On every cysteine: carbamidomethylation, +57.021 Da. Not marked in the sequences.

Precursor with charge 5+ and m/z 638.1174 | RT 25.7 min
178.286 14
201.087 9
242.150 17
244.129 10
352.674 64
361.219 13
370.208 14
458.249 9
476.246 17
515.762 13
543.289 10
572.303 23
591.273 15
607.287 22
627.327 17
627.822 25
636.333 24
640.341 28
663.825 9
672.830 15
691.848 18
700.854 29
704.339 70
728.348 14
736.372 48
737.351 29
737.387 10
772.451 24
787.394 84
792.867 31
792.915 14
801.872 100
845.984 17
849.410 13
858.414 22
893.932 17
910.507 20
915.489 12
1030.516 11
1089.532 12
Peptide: ELSHKLDHEPSAEEIAEQLDKPVDDVSR
ID confidence: very strong
Other possibilities: n/a
Formula: C135H216N38O51
Monoisotopic mass: 3185.5477 Da
Precursor mass error: +0.9 ppm
Matched intensity: 70%
Cleavages seen: 14 of 27
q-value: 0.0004
Taxon: Escherichia coli
Residues the ladder does not order: E1-E9, P10-A12, P22-V23, V26-R28
Explained peaks: 801.872 -> b(14)^2 | 787.394 -> y(7) | 736.372 -> y(13)^2 | 792.867 -> b(14)-H2O^2 | 737.351 -> b(13)^2 | 700.854 -> y(12)^2 | 627.822 -> y(11)-NH3^2 | 636.333 -> y(11)^2 | 572.303 -> y(10)^2 | 858.414 -> b(15)^2 | 691.848 -> y(12)-H2O^2 | 242.150 -> internal QL | 627.327 -> y(11)-H2O^2 | 893.932 -> b(16)^2 | 476.246 -> y(4) | 591.273 -> y(5) | 672.830 -> b(12)^2 | 792.915 -> y(14)^2 | 728.348 -> b(13)-H2O^2 | 361.219 -> y(3) | 849.410 -> b(15)-H2O^2 | 515.762 -> y(9)^2 | 915.489 -> y(8) | 1089.532 -> b(9) | 1030.516 -> y(9) | 244.129 -> internal DK | 201.087 -> internal AE | 663.825 -> b(12)-H2O^2 | 458.249 -> y(8)^2

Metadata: Taxon: Escherichia coli. Conditions of this sample: run type: fraction series; strain: K12; material: affinity pull-down eluate from cell lysate; genotype: SPA-tagged nusG; treatment: anti-FLAG pull-down, bait NusG; extract: sulfo-SDA crosslinked tryptic peptides, peptide size exclusion fraction; fraction: SEC fraction 06. Protease: trypsin. Note that the instrument was Orbitrap Fusion Lumos.